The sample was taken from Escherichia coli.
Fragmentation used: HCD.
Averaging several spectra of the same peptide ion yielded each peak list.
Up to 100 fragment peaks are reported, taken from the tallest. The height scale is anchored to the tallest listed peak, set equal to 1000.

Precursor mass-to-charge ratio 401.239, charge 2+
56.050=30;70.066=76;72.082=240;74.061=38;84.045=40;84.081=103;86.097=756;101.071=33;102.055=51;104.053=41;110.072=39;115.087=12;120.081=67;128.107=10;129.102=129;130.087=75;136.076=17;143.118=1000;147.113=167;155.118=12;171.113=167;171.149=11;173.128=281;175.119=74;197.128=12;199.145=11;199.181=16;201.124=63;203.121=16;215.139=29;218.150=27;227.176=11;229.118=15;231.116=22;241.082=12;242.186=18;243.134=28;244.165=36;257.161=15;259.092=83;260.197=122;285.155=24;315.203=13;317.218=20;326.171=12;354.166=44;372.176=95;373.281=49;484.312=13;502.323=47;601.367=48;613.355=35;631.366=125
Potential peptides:
1. GLEELLK, probability 0.85
Explained intensity: 71%
Bond coverage: 5 of 6
Stretches of unproven order: G1-L2
Ion assignments:
147.113	y1
260.197	y2
373.281	y3
502.323	y4
631.366	y5
171.113	b2
129.102	y1-H2O
130.087	y1-NH3
242.186	y2-H2O
484.312	y4-H2O
613.355	y5-H2O
143.118	a2
199.181	internal-LL-CO
215.139	internal-LE-CO
227.176	internal-LL
241.082	internal-EE-H2O
243.134	internal-LE
259.092	internal-EE
354.166	internal-LEE-H2O
372.176	internal-LEE
84.045	immonium E-H2O
84.081	immonium K-NH3
86.097	immonium L/I
102.055	immonium E